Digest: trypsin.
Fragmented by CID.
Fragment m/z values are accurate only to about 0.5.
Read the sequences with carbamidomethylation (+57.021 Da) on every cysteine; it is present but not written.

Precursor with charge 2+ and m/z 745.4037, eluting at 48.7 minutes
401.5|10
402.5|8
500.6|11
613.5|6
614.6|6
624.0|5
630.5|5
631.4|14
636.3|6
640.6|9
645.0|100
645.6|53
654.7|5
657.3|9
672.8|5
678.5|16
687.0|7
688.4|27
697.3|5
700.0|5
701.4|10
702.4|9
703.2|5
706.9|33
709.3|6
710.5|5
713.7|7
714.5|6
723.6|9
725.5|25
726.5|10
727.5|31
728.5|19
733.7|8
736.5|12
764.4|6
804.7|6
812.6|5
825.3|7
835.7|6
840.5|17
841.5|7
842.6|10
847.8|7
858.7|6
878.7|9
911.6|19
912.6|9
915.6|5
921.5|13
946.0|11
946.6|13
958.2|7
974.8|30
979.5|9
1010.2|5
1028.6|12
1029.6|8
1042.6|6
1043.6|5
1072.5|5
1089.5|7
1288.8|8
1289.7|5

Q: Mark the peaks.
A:
y3: 401.5
y4: 500.6
y5: 613.5
b6-H2O: 630.5
b6-NH3: 631.4
y11^2: 645.0
p-H2O^2: 736.5
y7: 842.6
y9: 1028.6
y9 M+1: 1029.6
b10-NH3: 1072.5
b10: 1089.5
y11: 1288.8
y11 M+1: 1289.7

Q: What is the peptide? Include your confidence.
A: NSPYGEQTLVLLR
Confidence in the match: secure, 99%

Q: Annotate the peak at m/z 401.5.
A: The peak at m/z 401.5 is assigned to y3, which represents the last 3 residues (LLR), charge 1+.

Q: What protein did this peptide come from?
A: ADP-ribosylglycohydrolase (CHLRE_03g196950v5, A0A2K3DYP4), residues 193 to 205.

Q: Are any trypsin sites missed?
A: The peptide contains none.

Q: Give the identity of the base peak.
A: Identity of m/z 645.0: y11^2 - the last 11 residues (PYGEQTLVLLR), charge 2+.